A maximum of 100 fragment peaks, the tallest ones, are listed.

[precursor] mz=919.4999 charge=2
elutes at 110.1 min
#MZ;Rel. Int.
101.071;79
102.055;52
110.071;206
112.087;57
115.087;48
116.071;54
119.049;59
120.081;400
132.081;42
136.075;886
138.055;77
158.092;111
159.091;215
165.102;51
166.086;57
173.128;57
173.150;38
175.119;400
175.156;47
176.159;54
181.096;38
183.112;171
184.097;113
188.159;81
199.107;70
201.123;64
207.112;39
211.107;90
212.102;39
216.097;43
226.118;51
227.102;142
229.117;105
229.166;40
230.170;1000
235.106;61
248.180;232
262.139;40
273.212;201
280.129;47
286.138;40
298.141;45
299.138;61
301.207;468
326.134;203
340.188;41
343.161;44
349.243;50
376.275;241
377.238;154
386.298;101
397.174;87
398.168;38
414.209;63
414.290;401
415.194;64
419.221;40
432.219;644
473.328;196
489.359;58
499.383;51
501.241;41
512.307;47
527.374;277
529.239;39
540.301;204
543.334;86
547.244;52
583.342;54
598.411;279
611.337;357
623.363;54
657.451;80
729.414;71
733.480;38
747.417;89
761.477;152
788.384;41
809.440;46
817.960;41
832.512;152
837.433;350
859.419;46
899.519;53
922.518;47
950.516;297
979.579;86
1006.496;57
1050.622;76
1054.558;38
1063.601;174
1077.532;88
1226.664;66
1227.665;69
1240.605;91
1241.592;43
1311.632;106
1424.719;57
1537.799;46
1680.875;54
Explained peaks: 101.071 [imm. Q]; 102.055 [imm. E]; 112.087 [imm. R-NH3]; 120.081 [imm. F]; 136.075 [imm. Y]; 158.092 [y1-NH3]; 175.119 [y1]; 207.112 [AY-CO internal]; 230.170 [whole tag]; 235.106 [AY internal]; 273.212 [a1]; 301.207 [b1]; 386.298 [a2]; 414.209 [y3-H2O]; 414.290 [b2]; 415.194 [y3-NH3]; 432.219 [y3]; 499.383 [a3]; 527.374 [b3]; 529.239 [y4-H2O]; 547.244 [y4]; 598.411 [b4]; 733.480 [a5]; 761.477 [b5]; 788.384 [y7]; 832.512 [b6]; 859.419 [y8]; 979.579 [b7]; 1006.496 [y9]; 1050.622 [b8]; 1077.532 [y10]; 1240.605 [y11]; 1311.632 [y12]; 1424.719 [y13]; 1537.799 [y14]
Interpretation: (tmt)-ALLAYAFALAGN(deam)QER
Assignment confidence: 99%
PTMs: a TMT 6/10/11-plex tag on the N-terminus and deamidation on N12 | Chemical formula: C81[13C]4H133N20[15N]O24 | Monoisotopic mass: 1836.9937 Da | Share of listed intensity explained: 53% | Backbone bonds with an ion: 11 of 14 | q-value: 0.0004 | From protein: Alpha-2-macroglobulin (A2M, Q7SIH1) | Location: 1185-1199 | Protein's organism: Bos taurus | Residues whose order the peaks leave open: L9-G11, Q13-E14

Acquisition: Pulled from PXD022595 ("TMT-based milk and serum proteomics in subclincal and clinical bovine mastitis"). Source organism: Bos taurus. Experimental condition: material: serum. Enzymatic digestion was performed using trypsin. These spectra were measured on Q Exactive.